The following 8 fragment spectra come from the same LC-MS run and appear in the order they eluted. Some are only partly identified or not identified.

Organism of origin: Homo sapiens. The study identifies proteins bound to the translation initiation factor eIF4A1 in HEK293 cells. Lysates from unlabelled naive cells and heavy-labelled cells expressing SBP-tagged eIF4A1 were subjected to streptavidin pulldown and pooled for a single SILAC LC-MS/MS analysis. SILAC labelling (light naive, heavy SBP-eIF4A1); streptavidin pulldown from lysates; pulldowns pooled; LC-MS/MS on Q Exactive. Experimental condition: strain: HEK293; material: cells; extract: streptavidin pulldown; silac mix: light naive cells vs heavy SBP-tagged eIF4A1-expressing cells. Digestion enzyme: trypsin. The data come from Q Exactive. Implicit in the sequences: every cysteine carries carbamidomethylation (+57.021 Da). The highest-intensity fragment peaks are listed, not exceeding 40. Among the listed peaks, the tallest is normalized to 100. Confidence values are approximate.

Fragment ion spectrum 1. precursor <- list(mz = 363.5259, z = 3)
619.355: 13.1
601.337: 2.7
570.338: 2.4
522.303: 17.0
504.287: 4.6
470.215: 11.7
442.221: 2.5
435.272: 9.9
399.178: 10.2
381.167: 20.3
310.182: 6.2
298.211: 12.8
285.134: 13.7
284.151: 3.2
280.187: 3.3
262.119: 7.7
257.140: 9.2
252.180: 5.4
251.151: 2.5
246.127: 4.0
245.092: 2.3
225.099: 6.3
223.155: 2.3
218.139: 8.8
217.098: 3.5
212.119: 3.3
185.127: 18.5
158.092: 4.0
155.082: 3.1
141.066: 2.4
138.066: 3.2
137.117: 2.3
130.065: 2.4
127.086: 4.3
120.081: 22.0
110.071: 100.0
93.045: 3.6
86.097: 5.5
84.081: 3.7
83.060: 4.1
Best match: HFNAPSHIR(+10)
Chance of being right: 99%
Share of listed intensity explained: 83% | Observed mass: 1087.556 Da
Labelled peaks: 110.071 imm. H, 120.081 imm. F, 381.167 b3-H2O, 185.127 y1, 522.303 y4, 285.134 b2, 619.355 y5, 298.211 y2, 470.215 b4, 399.178 b3, 435.272 y3, 257.140 a2, 218.139 y3++, 262.119 FN internal, 225.099 SH internal, 310.182 y5++, 86.097 imm. L/I, 504.287 y4-H2O, 251.151 HI internal, 442.221 a4, 223.155 HI-CO internal

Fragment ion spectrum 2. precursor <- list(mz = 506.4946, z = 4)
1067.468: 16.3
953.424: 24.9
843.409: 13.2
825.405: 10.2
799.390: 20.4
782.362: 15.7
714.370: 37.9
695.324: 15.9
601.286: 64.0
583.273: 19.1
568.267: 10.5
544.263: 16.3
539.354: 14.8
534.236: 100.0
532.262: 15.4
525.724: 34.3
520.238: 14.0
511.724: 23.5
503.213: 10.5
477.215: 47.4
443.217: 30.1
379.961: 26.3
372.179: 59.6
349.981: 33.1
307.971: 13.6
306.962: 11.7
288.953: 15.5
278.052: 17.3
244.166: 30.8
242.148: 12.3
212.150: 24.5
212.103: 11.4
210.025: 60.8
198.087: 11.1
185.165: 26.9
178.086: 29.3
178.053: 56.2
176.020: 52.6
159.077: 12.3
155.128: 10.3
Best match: TGVHHYSGNNIELGTACGK(+8)
Chance of being right: 99%
Share of listed intensity explained: 53% | Observed mass: 2021.949 Da
Labelled peaks: 534.236 b10++, 601.286 y6, 372.179 y3, 477.215 b9++, 714.370 y7, 525.724 b10-NH3++, 443.217 y4, 953.424 b9, 212.150 y2, 583.273 y6-H2O, 1067.468 b10, 544.263 y5, 695.324 b6, 782.362 b7, 532.262 b5, 843.409 y8, 159.077 b2, 155.128 y1, 825.405 y8-H2O

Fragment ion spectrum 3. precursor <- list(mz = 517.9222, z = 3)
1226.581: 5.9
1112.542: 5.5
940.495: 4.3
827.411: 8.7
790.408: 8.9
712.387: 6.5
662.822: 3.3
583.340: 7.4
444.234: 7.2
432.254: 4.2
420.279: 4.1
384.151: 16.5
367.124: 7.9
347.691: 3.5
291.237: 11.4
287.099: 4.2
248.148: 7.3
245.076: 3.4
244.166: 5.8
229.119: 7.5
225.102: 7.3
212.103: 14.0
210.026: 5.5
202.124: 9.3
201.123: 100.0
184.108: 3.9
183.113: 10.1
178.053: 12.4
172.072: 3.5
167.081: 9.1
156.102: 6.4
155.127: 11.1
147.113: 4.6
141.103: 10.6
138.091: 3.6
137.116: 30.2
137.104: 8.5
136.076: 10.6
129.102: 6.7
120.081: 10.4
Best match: DLPNGDIDEYEK(+8)K(+8)
Chance of being right: 99%
Share of listed intensity explained: 66% | Observed mass: 1550.745 Da
Labelled peaks: 201.123 a2, 137.116 y1-H2O, 384.151 PNGD internal, 212.103 PN internal, 291.237 y2, 155.127 y1, 136.076 imm. Y, 202.124 a2 M+1, 827.411 y6, 229.119 b2, 583.340 y4, 712.387 y5, 1226.581 y10, 1112.542 y9, 940.495 y7, 287.099 NGD internal, 420.279 y3, 184.108 PN-CO internal, 347.691 y5-H2O++, 172.072 NG internal, 245.076 DE internal

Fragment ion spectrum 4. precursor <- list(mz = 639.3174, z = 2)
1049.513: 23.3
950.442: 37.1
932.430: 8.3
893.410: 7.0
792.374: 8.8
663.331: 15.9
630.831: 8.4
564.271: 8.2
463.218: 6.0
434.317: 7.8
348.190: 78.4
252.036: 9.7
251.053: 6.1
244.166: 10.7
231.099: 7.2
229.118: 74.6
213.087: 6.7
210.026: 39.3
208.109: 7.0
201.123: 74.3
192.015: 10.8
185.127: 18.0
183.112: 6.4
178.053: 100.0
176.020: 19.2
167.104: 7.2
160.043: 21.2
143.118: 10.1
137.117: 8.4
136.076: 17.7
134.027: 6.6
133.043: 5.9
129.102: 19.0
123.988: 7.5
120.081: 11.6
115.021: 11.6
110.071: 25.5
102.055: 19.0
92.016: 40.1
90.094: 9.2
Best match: VEVGTEVTDYR(+10)
Chance of being right: 99%
Share of listed intensity explained: 49% | Observed mass: 1276.620 Da
Labelled peaks: 348.190 y2, 229.118 b2, 201.123 a2, 950.442 y8, 1049.513 y9, 102.055 imm. E, 185.127 y1, 136.076 imm. Y, 663.331 y5, 792.374 y6, 932.430 y8-H2O, 564.271 y4, 231.099 TE internal, 213.087 TE-H2O internal, 463.218 y3

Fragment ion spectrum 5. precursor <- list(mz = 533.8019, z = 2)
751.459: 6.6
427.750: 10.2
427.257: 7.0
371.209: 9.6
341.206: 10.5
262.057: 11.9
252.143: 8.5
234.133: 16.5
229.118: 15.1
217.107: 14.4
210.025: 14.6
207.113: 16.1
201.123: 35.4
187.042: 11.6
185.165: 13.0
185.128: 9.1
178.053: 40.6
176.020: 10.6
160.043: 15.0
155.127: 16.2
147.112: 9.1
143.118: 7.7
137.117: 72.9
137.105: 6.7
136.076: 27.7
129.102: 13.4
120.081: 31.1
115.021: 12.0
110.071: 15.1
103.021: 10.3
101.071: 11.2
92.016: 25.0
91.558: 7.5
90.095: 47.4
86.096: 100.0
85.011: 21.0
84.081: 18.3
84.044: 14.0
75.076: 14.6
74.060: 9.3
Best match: no reliable match
Observed mass: 1065.589 Da

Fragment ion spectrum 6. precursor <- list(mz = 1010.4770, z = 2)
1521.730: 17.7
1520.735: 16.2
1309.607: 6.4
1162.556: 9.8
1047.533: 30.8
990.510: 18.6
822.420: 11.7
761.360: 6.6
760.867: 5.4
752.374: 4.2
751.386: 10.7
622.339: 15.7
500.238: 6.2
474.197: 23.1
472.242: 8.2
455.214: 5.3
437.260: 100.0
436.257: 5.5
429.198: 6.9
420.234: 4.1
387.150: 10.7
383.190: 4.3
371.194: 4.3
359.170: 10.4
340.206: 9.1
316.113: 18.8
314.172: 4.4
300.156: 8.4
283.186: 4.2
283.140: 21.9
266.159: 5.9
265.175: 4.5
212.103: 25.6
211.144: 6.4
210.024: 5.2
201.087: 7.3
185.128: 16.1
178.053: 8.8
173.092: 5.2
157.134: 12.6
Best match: LAEDAPNFDGPAAEGQPGQK(+8)
Chance of being right: 99%
Share of listed intensity explained: 87% | Observed mass: 2018.939 Da
Labelled peaks: 437.260 y4, 1047.533 y11, 212.103 PN internal, 474.197 PNFD internal, 283.140 APN internal, 316.113 AED internal, 990.510 y10, 1521.730 y15 M+1, 1520.735 y15, 185.128 b2, 622.339 y6, 157.134 a2, 822.420 y8, 751.386 y7, 387.150 AEDA internal, 359.170 PNF internal, 1162.556 y12, 340.206 y3, 472.242 a5, 201.087 AE internal, 429.198 b4, 500.238 b5, 266.159 y2-NH3, 760.867 y15++, 173.092 AE-CO internal, 265.175 y2-H2O, 314.172 b3, 283.186 y2, 420.234 y4-NH3

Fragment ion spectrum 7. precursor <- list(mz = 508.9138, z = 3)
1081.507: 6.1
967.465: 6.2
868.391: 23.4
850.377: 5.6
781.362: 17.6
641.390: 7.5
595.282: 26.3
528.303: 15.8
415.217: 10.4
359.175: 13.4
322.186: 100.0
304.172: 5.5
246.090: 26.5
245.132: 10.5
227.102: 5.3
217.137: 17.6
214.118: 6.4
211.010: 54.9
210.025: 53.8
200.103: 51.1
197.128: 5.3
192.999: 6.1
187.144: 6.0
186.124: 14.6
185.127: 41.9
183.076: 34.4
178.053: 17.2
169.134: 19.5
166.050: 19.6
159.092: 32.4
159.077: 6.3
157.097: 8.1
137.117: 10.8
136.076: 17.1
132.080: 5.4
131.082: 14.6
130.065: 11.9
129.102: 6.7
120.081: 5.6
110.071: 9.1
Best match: AQIMNVSWSADHR(+10)
Chance of being right: 99%
Share of listed intensity explained: 61% | Observed mass: 1523.720 Da
Labelled peaks: 322.186 y2, 200.103 b2, 185.127 y1, 183.076 b2-NH3, 159.092 imm. W, 246.090 MN internal, 595.282 y5, 868.391 y7, 217.137 IM-CO internal, 781.362 y6, 186.124 NV-CO internal, 131.082 SA-CO internal, 359.175 IMN internal, 245.132 IM internal, 110.071 imm. H, 214.118 NV internal, 159.077 SA internal, 967.465 y8, 1081.507 y9, 850.377 y7-H2O

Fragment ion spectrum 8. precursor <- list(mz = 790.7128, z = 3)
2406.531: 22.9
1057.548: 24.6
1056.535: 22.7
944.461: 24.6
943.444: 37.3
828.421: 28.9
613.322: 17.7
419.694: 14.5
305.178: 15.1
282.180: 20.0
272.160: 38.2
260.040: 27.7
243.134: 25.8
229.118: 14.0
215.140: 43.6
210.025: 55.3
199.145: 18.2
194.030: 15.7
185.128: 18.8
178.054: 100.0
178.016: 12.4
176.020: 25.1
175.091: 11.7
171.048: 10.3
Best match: IEVEADGQTEEILDSQNLNSR(+10)
Chance of being right: 90%
Share of listed intensity explained: 40% | Observed mass: 2369.117 Da
Labelled peaks: 215.140 a2, 272.160 y2, 943.444 b9, 828.421 y7, 243.134 b2, 1057.548 y9 M+1, 1056.535 y9, 185.128 y1, 613.322 y5